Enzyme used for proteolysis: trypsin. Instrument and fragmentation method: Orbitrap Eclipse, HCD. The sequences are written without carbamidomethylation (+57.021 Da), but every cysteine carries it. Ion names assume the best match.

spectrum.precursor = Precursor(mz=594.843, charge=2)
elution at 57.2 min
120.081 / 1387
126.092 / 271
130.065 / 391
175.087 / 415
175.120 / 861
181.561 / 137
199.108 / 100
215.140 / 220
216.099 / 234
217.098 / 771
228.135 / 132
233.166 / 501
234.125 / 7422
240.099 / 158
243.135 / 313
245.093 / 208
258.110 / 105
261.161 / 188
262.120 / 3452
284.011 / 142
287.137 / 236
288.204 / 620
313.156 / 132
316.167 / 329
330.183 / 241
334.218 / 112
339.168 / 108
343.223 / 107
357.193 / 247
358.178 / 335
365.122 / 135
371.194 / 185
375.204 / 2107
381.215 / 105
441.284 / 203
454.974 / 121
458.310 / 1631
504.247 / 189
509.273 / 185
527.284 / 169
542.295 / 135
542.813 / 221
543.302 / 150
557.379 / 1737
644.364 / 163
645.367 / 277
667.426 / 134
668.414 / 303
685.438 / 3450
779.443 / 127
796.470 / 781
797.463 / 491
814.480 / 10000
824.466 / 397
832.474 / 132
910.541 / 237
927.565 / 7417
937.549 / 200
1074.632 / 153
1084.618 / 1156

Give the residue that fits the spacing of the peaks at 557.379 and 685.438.
A gap of 128.059 fits glutamine (Q), residue mass 128.059.

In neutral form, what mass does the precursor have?
1187.671 Da, calculated as (m/z − 1.00728) × 2.

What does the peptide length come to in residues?
The peptide has 9 residues.

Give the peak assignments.
175.120 is y1, 288.204 is y2, 458.310 is y3, 557.379 is y4, 685.438 is y5, 343.223 is y5++, 814.480 is y6, 927.565 is y7, 1074.632 is y8, 262.120 is b2, 375.204 is b3, 504.247 is b4, 441.284 is y3-NH3, 668.414 is y5-NH3, 796.470 is y6-H2O, 910.541 is y7-NH3, 245.093 is b2-NH3, 357.193 is b3-H2O, 358.178 is b3-NH3, 234.125 is a2, 215.140 is int(IE-CO), 228.135 is int(QV), 233.166 is int(FI-CO), 240.099 is int(EQ-H2O), 243.135 is int(IE), 258.110 is int(EQ), 261.161 is int(FI), 371.194 is int(IEQ), 527.284 is int(EQVK(+42.01)), 120.081 is Imm-F, 126.092 is Imm-K(ac)-NH3

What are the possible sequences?
NFIEQVK(+42.01)LR - confident

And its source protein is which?
Eukaryotic initiation factor 4F subunit p150 (TIF4631, P39935), residues 208 to 216.